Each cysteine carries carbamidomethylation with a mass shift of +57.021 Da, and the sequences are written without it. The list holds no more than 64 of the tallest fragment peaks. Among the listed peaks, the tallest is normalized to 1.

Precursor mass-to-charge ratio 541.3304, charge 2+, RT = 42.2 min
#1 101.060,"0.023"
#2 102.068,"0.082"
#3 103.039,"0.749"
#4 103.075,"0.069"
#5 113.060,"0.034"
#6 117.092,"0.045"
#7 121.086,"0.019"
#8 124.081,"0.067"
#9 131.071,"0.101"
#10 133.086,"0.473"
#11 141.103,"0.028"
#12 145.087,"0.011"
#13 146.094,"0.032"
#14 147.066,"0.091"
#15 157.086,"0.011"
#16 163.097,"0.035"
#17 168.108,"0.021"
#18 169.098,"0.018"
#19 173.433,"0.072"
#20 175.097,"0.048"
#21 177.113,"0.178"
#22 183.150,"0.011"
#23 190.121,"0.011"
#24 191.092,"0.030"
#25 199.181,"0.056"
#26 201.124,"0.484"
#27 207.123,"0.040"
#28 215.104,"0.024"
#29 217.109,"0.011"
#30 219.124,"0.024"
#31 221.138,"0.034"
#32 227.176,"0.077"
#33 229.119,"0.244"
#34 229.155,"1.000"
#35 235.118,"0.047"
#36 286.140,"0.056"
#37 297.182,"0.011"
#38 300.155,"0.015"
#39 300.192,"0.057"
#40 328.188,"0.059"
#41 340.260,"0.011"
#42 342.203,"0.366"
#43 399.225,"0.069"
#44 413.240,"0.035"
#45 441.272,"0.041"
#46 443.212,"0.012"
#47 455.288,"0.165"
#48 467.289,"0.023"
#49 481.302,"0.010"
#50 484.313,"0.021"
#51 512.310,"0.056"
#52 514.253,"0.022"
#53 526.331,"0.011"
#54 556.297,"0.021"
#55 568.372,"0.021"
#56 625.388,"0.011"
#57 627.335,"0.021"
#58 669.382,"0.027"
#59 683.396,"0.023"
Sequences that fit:
1. DILLLDVAPL | 0.70
2. DLLLLDVAPL | 0.30
I/L variants: identical fragment masses.
Observed mass: 1080.646 Da
Identified fragments (best match): y2 = 229.155, y3 = 300.192, b2 = 229.119, b3 = 342.203, b4 = 455.288, b5 = 568.372, b6 = 683.396, a2 = 201.124, internal AP-CO = 141.103, internal AP = 169.098, internal IL-CO = 199.181, internal DV = 215.104, internal IL = 227.176, internal DVA = 286.140, internal LDV = 328.188, internal ILL = 340.260, internal LDVA = 399.225, internal LLDV = 441.272

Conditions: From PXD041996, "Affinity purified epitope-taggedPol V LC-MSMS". Sample: Arabidopsis thaliana. Sample details: strain: T87 cell line; material: cultured cells; genotype: stably expressing 3xFLAG-10xHis-NRPE1 and GFP; extract: anti-FLAG affinity purified Pol V complex; medium: JPL3 medium. Digestion: trypsin. Instrument: Q Exactive; fragmentation: HCD.